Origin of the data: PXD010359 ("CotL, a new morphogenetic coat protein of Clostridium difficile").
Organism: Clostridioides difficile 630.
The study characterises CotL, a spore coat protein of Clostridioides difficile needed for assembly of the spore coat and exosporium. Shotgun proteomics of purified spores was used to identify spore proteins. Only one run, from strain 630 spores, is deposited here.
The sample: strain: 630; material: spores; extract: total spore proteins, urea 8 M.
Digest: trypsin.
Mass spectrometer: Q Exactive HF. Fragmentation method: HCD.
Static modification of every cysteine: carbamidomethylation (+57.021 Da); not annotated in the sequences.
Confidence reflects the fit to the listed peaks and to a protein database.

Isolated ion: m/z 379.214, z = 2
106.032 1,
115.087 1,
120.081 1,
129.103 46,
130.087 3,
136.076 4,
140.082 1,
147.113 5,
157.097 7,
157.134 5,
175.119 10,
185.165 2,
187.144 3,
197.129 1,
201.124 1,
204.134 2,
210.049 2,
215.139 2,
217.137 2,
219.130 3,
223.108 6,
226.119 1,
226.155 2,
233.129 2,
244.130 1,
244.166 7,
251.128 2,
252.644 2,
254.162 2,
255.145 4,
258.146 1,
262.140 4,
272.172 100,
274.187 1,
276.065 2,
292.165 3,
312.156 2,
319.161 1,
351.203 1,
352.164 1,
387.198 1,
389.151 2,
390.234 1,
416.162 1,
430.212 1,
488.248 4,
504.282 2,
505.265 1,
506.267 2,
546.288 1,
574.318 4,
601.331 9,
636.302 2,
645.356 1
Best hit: GVLTDPR
Est. probability: 99%
PTMs: none
Molecular formula: C32H56N10O11
Monoisotopic mass: 756.4130 Da
Cleavages seen: 5 of 6
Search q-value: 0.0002
Taxon: Clostridioides difficile
Measured neutral mass: 756.413 Da
Order not fixed by the main ion series: G1-V2
What each peak is: 272.172 [y2]; 129.103 [a2]; 175.119 [y1]; 601.331 [y5]; 157.097 [b2]; 488.248 [y4]; 255.145 [y2-NH3]; 187.144 [int LT-CO]; 292.165 [y5-H2O²⁺]; 215.139 [int LT]; 254.162 [y2-H2O]; 197.129 [int LT-H2O]; 387.198 [y3]
Looks chimeric with: ICDLMDKDK (3+, m/z 379.85): 147.113 [y1]; 262.140 [y2]; 389.151 [b3]; 390.234 [y3]; 505.265 [y4]; 636.302 [y5]